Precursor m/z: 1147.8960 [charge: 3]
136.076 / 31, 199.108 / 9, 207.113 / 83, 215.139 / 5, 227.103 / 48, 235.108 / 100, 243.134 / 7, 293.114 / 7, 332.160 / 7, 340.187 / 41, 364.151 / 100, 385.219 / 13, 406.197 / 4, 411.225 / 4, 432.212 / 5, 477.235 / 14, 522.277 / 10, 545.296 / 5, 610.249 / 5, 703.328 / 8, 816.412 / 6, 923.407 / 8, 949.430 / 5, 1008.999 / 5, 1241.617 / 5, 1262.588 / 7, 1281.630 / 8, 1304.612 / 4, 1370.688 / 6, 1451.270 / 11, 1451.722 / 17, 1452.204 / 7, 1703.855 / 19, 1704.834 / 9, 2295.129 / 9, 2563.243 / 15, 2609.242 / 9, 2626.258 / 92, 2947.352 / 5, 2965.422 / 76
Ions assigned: 385.219 = y3; 522.277 = y4; 1241.617 = y10; 1703.855 = y14; 1008.999 = y17++; 2295.129 = y19; 2626.258 = y22; 2965.422 = y25; 235.108 = b2; 364.151 = b3; 477.235 = b4; 703.328 = b6; 816.412 = b7; 1451.722 = y12-H2O; 2609.242 = y22-NH3; 1304.612 = y22-H2O++; 1452.204 = b25-NH3++; 207.113 = a2; 199.108 = internal PE-CO; 215.139 = internal TI; 227.103 = internal PE; 243.134 = internal EL; 293.114 = internal YE; 332.160 = internal PYA; 340.187 = internal ELP; 406.197 = internal YEL; 411.225 = internal ALEP; 610.249 = internal PYAYD; 136.076 = immonium Y
First choice: AYELPELPYAYDALEPHIDKETM[+15.9949]TIHHTK
Assignment confidence: 90%
Molecular formula: C156H233N37O49S; Calculated mass: 3440.6599 Da; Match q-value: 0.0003; Protein: Superoxide dismutase [Mn] (sodA, P54375); Residues whose order the peaks leave open: A1-Y2, P5-E6, P8-A10, Y11-D12, A13-E15, P16-D19, K20-I25, H27-K29

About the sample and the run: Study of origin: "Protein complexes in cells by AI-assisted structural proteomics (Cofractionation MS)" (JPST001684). Species of origin: Bacillus subtilis subsp. subtilis str. 168. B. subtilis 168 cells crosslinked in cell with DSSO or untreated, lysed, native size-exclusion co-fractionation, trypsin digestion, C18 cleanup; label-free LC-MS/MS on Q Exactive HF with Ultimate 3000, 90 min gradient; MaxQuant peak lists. The sample: strain: 168. enzyme=trypsin.